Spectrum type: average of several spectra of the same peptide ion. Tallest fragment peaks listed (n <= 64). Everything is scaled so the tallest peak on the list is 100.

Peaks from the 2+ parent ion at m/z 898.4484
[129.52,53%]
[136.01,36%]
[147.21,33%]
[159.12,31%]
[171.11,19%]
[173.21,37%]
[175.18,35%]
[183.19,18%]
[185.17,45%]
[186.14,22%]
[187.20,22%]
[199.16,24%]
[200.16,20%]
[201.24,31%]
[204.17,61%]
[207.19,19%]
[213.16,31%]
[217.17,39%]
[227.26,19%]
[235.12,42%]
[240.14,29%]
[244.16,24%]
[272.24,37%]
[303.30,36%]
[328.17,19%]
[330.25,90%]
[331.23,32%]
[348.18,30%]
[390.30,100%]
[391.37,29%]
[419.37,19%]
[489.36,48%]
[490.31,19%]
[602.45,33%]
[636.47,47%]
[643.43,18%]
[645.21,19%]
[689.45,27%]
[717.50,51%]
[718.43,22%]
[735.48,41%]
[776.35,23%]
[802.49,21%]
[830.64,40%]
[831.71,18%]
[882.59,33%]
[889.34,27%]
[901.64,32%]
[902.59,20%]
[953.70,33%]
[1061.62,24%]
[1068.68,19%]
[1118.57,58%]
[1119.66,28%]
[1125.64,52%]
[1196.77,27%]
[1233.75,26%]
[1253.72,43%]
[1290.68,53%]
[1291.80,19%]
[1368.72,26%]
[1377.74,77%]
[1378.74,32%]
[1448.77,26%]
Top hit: FSLASGDGC[+57.0215]ALDIVSVGK [firm, 99%]
Modified residues: carbamidomethylation on C9 | Formula: C77H126N20O27S | Explained intensity: 57% | Stretches of unproven order: F1-S2
Annotation:
y1	147.21
y2-NH3	187.20
y2	204.17
a2	207.19
b2-H2O	217.17
b2	235.12
y3	303.30
b3-H2O	330.25
b3	348.18
y4	390.30
y4 isotope	391.37
b4	419.37
y5	489.36
y5 isotope	490.31
y6	602.45
y14²⁺	689.45
y7	717.50
y7 isotope	718.43
b8	735.48
y8	830.64
y8 isotope	831.71
p-H2O²⁺	889.34
y9	901.64
y9 isotope	902.59
y10	1061.62
y11	1118.57
y11 isotope	1119.66
y12	1233.75
y13	1290.68
y13 isotope	1291.80
y14	1377.74
y14 isotope	1378.74
y15	1448.77

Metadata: Sample source (organism): Zea mays. Ion dissociation was performed by HCD. The fragment scans are low resolution (about ±0.5 m/z).